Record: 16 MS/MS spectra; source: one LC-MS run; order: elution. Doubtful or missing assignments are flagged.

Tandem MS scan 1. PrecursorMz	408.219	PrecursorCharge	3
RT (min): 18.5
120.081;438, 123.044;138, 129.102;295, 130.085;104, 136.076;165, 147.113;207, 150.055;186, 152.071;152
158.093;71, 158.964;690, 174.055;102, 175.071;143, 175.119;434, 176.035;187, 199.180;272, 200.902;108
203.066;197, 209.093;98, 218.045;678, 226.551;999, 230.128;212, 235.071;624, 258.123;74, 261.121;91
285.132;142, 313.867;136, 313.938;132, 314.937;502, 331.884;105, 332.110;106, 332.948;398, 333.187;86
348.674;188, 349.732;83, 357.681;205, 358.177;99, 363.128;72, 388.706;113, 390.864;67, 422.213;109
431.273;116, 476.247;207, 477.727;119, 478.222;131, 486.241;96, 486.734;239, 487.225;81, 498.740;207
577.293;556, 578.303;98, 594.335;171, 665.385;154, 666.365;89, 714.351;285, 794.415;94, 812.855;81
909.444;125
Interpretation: LISDEAYQRK
Chance of being right: 0.99
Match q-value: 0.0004
Observed mass: 1221.635 Da
Ion assignments: y1-H2O 129.102; y1-NH3 130.085; Imm-Y 136.076; y1 147.113; a2 199.180; y5 2+ 333.187; y6-H2O 2+ 388.706; y3 431.273; y8 2+ 498.740; y4 594.335; y6 794.415; y7 909.444

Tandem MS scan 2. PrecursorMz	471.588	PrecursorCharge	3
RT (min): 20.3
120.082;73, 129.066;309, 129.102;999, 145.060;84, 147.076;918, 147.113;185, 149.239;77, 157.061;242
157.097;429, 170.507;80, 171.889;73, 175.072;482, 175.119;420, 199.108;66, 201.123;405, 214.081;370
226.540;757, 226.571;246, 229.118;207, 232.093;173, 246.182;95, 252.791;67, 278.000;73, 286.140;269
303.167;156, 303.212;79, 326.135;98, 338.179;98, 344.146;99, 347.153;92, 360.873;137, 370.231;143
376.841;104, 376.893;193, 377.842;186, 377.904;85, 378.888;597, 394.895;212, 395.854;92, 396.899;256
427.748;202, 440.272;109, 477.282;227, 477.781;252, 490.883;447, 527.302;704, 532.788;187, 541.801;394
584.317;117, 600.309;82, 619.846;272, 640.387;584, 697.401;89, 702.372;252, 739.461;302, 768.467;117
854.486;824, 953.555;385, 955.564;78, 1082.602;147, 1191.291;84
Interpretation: SSGVEVDVISHKR
Chance of being right: 0.99
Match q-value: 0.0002
Observed mass: 1411.742 Da
Ion assignments: int. GV-CO 129.102; int. SG 145.060; a2 147.076; b2-H2O 157.061; int. GV 157.097; b2 175.072; y1 175.119; int. IS 201.123; b3-H2O 214.081; int. VE 229.118; b3 232.093; int. GVE 286.140; y2 303.212; int. EVD-H2O 326.135; int. EVD 344.146; y6 2+ 370.231; y7 2+ 427.748; y3 440.272; y8 2+ 477.282; y8 2+ isotope 477.781; y4 527.302; y9-H2O 2+ 532.788; y9 2+ 541.801; y11 2+ 619.846; y5 640.387; y6 739.461; y7 854.486; y8 953.555; y9 1082.602

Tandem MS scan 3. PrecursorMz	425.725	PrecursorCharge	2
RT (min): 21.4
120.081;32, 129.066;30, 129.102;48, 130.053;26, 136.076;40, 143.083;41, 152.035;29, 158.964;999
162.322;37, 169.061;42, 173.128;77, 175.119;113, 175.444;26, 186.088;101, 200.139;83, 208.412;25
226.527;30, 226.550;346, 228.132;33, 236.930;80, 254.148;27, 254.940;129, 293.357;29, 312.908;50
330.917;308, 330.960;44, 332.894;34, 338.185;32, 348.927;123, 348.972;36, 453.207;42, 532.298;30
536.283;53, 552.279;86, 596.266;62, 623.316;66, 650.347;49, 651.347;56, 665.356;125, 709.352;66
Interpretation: GQLVYDR
Chance of being right: 0.90
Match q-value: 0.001
Observed mass: 849.435 Da
Ion assignments: Imm-Y 136.076; b2-NH3 169.061; y1 175.119; b2 186.088; y3 453.207; y4 552.279; y5 665.356

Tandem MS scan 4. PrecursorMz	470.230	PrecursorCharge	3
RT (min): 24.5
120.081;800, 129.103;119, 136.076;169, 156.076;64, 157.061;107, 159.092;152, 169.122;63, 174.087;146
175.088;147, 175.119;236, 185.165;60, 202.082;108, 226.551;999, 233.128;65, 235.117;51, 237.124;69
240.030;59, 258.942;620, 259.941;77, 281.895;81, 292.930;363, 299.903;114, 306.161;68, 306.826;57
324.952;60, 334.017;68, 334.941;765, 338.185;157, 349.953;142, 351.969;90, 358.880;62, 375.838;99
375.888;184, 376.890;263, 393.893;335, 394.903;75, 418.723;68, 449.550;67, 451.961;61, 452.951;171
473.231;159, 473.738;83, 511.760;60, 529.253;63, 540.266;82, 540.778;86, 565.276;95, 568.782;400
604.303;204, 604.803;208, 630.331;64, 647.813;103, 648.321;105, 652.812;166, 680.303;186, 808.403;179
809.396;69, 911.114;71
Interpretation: NSAGGWNRVEYR
Chance of being right: 0.99
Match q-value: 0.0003
Observed mass: 1407.668 Da
Ion assignments: Imm-Y 136.076; Imm-W 159.092; a2 174.087; y1 175.119; b2 202.082; y2 338.185; y6 2+ 418.723; y7 2+ 511.760; y8 2+ 540.266; y9 2+ 568.782; y10 2+ 604.303; y10 2+ isotope 604.803; y11 2+ 647.813; y11 2+ isotope 648.321

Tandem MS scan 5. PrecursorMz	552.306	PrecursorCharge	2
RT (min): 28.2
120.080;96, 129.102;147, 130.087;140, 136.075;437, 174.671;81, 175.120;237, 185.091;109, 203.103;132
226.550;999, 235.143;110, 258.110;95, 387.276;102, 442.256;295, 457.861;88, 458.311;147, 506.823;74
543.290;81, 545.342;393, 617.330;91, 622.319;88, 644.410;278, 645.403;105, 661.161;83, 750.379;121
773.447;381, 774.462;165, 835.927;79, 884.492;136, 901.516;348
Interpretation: TTQEVSAIVR
Chance of being right: 0.99
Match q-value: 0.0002
Observed mass: 1102.597 Da
Ion assignments: y1 175.120; b2-H2O 185.091; b2 203.103; int. QE 258.110; y3 387.276; y8-H2O 2+ 442.256; y4 458.311; y5 545.342; y6 644.410; y7 773.447; y8-NH3 884.492; y8 901.516

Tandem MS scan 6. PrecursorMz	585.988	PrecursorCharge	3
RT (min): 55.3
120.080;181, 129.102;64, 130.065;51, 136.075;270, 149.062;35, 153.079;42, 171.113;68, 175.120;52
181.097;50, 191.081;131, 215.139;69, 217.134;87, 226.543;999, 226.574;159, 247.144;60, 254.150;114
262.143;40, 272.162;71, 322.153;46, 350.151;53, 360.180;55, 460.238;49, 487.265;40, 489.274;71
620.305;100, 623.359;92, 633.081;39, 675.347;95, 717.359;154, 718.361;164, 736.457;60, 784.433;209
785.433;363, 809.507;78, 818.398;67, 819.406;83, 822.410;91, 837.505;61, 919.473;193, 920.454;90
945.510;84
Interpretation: AQRPAVLTPFADNLSR
Chance of being right: 0.90
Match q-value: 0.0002
Observed mass: 1754.942 Da
Ion assignments: Imm-F 120.080; y1 175.120; y8 2+ 460.238; y4 489.274; b6 623.359; y6 675.347; b7 736.457; a8 809.507; y7 822.410; b8 837.505; y8 919.473

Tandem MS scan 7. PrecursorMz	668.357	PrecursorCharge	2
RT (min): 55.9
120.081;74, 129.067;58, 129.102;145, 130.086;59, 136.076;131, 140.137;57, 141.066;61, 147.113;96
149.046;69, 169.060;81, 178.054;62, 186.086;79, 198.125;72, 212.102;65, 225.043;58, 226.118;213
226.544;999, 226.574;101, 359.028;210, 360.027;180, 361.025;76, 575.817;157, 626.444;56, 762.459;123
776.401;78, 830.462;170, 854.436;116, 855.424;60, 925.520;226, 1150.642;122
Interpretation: GQPQYFANVALK
Chance of being right: 0.90
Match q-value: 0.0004
Observed mass: 1334.699 Da
Ion assignments: Imm-F 120.081; y1-H2O 129.102; y1-NH3 130.086; Imm-Y 136.076; y1 147.113; b2-NH3 169.060; b2 186.086; y10 2+ 575.817; y7 762.459; y8 925.520; y10 1150.642

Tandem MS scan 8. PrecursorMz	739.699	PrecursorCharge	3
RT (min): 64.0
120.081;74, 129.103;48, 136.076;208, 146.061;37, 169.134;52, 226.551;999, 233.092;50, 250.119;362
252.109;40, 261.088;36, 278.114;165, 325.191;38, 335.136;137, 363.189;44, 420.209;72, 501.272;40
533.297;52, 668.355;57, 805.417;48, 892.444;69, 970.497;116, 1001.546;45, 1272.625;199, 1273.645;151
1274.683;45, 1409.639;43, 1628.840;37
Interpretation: NYGVFINHPGEVEVEIGSEK
Chance of being right: 0.90
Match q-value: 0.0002
Observed mass: 2216.075 Da
Ion assignments: Imm-F 120.081; y1-H2O 129.103; Imm-Y 136.076; a2 250.119; int. NH 252.109; b2-NH3 261.088; b2 278.114; b3 335.136; y3 363.189; y4 420.209; y5 533.297; y16 2+ 892.444; y18 2+ 970.497; y12 1272.625

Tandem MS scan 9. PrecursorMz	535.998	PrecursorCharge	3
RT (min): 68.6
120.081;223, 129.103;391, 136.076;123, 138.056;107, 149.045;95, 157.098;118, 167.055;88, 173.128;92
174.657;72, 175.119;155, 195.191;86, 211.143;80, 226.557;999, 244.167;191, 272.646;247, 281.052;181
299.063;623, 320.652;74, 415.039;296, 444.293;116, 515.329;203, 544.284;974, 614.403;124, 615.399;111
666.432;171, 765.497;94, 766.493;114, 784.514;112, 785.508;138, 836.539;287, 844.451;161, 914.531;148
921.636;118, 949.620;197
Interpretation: SLRPLVVALIPGQSR
Chance of being right: 0.90
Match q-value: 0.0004
Observed mass: 1604.972 Da
Ion assignments: a2 173.128; y1 175.119; y5 2+ 272.646; y5 544.284; b6 666.432; b7 765.497; b8 836.539; b9 949.620

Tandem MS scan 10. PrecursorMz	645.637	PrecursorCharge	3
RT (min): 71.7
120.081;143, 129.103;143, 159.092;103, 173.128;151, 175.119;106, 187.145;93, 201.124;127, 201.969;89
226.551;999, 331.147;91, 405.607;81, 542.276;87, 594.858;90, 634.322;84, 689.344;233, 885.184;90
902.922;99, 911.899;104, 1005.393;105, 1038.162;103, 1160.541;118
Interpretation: ISMEGEKDDLQFYFGR
Chance of being right: 0.90
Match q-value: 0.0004
Observed mass: 1933.889 Da
Ion assignments: Imm-F 120.081; a2 173.128; y1 175.119; b2 201.124; y4 542.276; y5 689.344; y9 1160.541

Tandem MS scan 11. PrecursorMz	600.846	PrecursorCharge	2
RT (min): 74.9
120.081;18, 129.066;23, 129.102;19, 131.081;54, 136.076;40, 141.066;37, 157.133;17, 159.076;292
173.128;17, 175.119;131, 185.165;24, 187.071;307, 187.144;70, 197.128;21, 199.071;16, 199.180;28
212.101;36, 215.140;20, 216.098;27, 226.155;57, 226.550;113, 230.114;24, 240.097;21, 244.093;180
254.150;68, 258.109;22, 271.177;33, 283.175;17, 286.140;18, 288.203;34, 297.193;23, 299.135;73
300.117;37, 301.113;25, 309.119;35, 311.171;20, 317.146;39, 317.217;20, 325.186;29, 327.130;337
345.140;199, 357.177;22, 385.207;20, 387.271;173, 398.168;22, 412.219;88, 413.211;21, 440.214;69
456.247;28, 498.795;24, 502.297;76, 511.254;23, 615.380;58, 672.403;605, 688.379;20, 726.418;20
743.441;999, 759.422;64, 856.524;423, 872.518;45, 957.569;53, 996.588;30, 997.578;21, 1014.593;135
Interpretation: GASLIAEELGLK
Chance of being right: 0.90
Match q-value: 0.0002
Observed mass: 1199.677 Da
Ion assignments: b2 129.066; y1-H2O 129.102; b3 216.098; b4-H2O 311.171; y3 317.217; y6 688.379; y7 759.422
Likely co-fragmented peptide: DAGTIAGLDVLR/2 at m/z 600.83, with y1 175.119; b2 187.071; b3 244.093; y2 288.203; b4 345.140; y3 387.271; y4 502.297; y5 615.380; y6 672.403; y7 743.441; y8 856.524; y9 957.569; y10 1014.593

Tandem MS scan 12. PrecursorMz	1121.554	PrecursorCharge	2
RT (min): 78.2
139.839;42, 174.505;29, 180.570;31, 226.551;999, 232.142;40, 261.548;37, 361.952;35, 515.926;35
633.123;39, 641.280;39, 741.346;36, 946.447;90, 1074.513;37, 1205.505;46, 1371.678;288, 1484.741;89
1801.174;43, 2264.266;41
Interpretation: EALEDTVLPLSQPIQC[Carbamidomethyl]TDGR
Chance of being right: 0.90
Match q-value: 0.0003
Observed mass: 2241.093 Da
Ion assignments: y2 232.142; b6-H2O 641.280; y8 946.447; y9 1074.513; y12 1371.678

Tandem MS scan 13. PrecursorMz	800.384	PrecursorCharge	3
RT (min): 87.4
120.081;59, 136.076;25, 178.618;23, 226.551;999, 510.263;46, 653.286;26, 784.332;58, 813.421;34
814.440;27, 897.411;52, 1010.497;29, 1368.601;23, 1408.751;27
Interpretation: HASLDEMILDADGFAGVFPEHK
Chance of being right: 0.90
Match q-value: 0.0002
Observed mass: 2398.130 Da
Ion assignments: Imm-F 120.081; y4 510.263; b6 653.286; b7 784.332; y7 813.421; b8 897.411; b9 1010.497; b13 1368.601

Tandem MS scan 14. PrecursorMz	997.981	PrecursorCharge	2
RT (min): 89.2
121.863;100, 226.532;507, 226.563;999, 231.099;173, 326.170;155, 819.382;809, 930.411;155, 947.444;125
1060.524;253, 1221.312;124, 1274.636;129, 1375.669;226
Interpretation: EITEFTDVLQPFC[Carbamidomethyl]NGPK
Chance of being right: 0.90
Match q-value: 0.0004
Observed mass: 1993.947 Da
Ion assignments: int. TE 231.099; b3-H2O 326.170; y7 819.382; y8-NH3 930.411; y8 947.444; y9 1060.524; y12 1375.669

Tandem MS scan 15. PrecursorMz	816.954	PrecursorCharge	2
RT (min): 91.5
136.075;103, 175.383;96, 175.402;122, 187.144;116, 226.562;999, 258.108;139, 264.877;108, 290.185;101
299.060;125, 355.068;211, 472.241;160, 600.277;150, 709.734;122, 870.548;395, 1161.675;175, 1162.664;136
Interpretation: LTEQYQPLLTWLK
Chance of being right: 0.60
Observed mass: 1631.893 Da
Ion assignments: Imm-Y 136.075; a2 187.144; b4 472.241; y7 870.548; y9 1161.675

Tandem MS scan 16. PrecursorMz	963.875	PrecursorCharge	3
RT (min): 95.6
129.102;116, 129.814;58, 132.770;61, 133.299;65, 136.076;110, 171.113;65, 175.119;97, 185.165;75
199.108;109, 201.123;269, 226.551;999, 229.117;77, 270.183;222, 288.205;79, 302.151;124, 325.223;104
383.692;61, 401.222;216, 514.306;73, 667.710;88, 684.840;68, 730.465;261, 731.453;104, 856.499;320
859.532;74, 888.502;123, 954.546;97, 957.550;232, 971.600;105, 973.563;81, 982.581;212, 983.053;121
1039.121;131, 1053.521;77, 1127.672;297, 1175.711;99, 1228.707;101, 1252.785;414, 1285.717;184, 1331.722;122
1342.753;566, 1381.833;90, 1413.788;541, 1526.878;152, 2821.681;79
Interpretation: EVPTDGTILGPAAASKEPAILQPFVVLR
Chance of being right: 0.90
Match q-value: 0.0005
Observed mass: 2888.603 Da
Ion assignments: y1 175.119; a2 201.123; b2 229.117; y2 288.205; y6 730.465; y8 971.600; y19-H2O 2+ 973.563; y19 2+ 982.581; y20 2+ 1039.121; y11 1252.785; y12 1381.833

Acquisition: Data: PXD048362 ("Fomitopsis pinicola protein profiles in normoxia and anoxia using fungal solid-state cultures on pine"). The specimen is from Fomitopsis pinicola. enzyme=trypsin. Instrument = Orbitrap Exploris 480.